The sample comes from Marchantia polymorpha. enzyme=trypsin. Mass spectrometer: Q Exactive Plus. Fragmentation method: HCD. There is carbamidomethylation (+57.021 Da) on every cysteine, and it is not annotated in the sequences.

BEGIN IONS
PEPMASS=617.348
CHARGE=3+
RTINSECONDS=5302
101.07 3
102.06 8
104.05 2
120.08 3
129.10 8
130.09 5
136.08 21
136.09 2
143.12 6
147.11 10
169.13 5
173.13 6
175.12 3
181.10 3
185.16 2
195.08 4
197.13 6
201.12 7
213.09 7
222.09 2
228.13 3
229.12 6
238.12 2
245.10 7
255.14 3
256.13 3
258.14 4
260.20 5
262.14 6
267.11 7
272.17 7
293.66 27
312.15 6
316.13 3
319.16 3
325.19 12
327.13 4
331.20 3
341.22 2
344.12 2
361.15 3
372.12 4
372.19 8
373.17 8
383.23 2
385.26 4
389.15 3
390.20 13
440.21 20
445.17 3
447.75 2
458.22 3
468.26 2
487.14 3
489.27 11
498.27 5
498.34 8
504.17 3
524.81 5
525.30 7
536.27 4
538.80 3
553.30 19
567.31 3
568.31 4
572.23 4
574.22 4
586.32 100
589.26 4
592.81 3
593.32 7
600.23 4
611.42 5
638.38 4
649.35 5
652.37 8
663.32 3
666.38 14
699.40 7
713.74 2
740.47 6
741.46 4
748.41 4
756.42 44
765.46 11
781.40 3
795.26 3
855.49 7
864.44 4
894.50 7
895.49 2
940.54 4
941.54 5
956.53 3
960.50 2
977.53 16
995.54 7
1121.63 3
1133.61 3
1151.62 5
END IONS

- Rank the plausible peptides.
  LPDNLLVETVGIPVQDK
Assignment confidence: 98%

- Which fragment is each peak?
  101.07 -> Imm-Q; 102.06 -> Imm-E; 129.10 -> y1-18; 130.09 -> y1-17; 147.11 -> y1; 169.13 -> internal PV-28; 173.13 -> internal TV-28; 197.13 -> internal PV; 201.12 -> internal TV; 213.09 -> internal PD; 228.13 -> internal NL; 229.12 -> internal VE; 258.14 -> internal TVG; 262.14 -> y2; 293.66 -> y5^2; 325.19 -> internal PVQ; 327.13 -> internal PDN; 341.22 -> internal NLL; 372.19 -> y3-18; 373.17 -> y3-17; 390.20 -> y3; 440.21 -> b4; 489.27 -> y4; 525.30 -> a5; 536.27 -> b5-17; 553.30 -> b5; 568.31 -> y5-18; 586.32 -> y5; 638.38 -> a6; 649.35 -> b6-17; 652.37 -> internal PDNLLV; 666.38 -> b6; 699.40 -> y6; 756.42 -> y7; 765.46 -> b7; 855.49 -> y8; 894.50 -> b8; 956.53 -> y9; 977.53 -> b9-18; 995.54 -> b9; 1151.62 -> b11
Likely also present: MYGPTIPM[+15.9949]AEEILIPR [z=3] - 175.12 -> y1; 272.17 -> y2; 385.26 -> y3; 498.34 -> y4; 663.32 -> b6; 740.47 -> y6